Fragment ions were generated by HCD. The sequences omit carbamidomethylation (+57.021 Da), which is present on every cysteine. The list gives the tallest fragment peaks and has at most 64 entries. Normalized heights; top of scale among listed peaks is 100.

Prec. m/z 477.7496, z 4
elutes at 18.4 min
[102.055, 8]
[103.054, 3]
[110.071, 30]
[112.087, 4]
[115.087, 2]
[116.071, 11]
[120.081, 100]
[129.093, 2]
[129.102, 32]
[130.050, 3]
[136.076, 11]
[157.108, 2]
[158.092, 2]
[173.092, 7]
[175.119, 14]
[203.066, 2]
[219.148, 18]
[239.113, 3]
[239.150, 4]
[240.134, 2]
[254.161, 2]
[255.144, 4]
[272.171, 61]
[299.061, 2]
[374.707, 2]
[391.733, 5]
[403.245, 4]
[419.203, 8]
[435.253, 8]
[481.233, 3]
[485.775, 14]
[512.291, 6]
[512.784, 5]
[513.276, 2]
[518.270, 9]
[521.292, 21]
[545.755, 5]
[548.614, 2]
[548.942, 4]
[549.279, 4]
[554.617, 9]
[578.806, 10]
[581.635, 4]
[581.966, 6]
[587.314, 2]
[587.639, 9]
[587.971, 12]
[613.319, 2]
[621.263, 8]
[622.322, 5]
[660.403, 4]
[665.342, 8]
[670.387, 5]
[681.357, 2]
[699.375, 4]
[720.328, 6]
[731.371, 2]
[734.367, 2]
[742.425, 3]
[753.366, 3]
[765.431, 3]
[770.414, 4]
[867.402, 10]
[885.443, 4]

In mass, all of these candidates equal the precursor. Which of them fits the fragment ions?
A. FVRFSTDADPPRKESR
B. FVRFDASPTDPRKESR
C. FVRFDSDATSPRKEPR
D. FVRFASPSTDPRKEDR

The answer is C, FVRFDSDATSPRKEPR. Looking at matched b and y ions, we get 6 for A, 7 for B, 14 for C and 6 for D.

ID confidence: 0.99
Annotation: {"imm. F": 120.081, "y2": 272.171, "y9++": 521.292, "a2": 219.148, "y1": 175.119, "y8++": 485.775, "y15+++ isotope": 587.971, "b7": 867.402, "y10++": 578.806, "internal VRFD": 518.270, "y15+++": 587.639, "y14+++": 554.617, "y7++": 435.253, "imm. E": 102.055, "b5": 665.342, "internal RFD": 419.203, "internal AT": 173.092, "y11++": 622.322, "y6++": 391.733, "y9-NH3++": 512.784, "b3": 403.245, "imm. R-NH3": 112.087, "y2-NH3": 255.144, "y6-NH3": 765.431, "y13++": 753.366, "b6-H2O": 734.367, "y2-H2O": 254.161, "y11-H2O++": 613.319, "y1-NH3": 158.092, "y1-H2O": 157.108, "internal DS": 203.066}